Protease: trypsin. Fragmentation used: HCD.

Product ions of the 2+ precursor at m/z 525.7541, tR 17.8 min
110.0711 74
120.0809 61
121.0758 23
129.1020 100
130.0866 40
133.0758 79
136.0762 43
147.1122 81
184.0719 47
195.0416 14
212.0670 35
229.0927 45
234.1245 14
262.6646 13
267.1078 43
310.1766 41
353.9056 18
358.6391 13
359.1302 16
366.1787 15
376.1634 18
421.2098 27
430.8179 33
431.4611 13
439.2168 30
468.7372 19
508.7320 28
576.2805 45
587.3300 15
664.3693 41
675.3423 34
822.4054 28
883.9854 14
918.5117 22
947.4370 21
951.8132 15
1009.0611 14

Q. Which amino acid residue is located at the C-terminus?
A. That is lysine (K).

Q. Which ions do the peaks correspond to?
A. immonium H (110.0711), immonium F (120.0809), y(1)-H2O+ (129.1020), y(1)-NH3+ (130.0866), immonium Y (136.0762), y(1)+ (147.1122), b(2)-NH3+ (212.0670), b(2)+ (229.0927), HE internal (267.1078), y(2)+ (310.1766), b(3)-NH3+ (359.1302), VHE internal (366.1787), b(3)+ (376.1634), y(3)-H2O+ (421.2098), y(3)+ (439.2168), y(7)++ (468.7372), y(4)+ (576.2805), y(5)+ (675.3423), y(6)+ (822.4054)

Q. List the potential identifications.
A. NNFVHEYK, 99%

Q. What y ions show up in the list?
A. y1, y2, y3, y4, y5, y6 and y7.